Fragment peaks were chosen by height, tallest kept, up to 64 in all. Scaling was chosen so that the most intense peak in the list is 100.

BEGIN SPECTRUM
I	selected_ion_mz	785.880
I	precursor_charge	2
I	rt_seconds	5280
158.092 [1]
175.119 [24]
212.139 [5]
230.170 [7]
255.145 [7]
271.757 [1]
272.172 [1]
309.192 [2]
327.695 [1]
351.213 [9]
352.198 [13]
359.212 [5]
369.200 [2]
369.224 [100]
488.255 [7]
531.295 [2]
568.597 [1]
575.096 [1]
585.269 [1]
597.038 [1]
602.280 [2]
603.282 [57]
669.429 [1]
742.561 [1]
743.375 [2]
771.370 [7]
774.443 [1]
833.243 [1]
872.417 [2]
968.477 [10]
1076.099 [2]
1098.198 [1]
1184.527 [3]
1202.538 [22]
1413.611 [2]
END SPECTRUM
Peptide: [+229.1629]-EEDPATGTGDPPR, 0.99
Modifications: a TMT 6/10/11-plex tag on the N-terminus; Theoretical neutral mass: 1569.7474 Da; Backbone bonds with an ion: 8 of 12; Protein: Ubiquitin carboxyl-terminal hydrolase 5 (USP5, P45974); Organism: Homo sapiens; Measured neutral mass: 1569.745 Da; Residues whose order the peaks leave open: P4-A5, G7-D10
Fragment ions: 158.092 = y_1-NH3; 175.119 = y_1; 230.170 = intact tag; 255.145 = y_2-NH3; 272.172 = y_2; 351.213 = y_3-H2O; 352.198 = y_3-NH3; 359.212 = b_1; 369.224 = y_3; 488.255 = b_2; 585.269 = b_3-H2O; 603.282 = b_3; 743.375 = a_5; 771.370 = b_5; 872.417 = b_6; 968.477 = y_10; 1184.527 = b_10-H2O; 1202.538 = b_10

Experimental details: This sample is of Homo sapiens origin. Digest: trypsin. The fragmentation method was HCD, and the measurements were made on Q Exactive.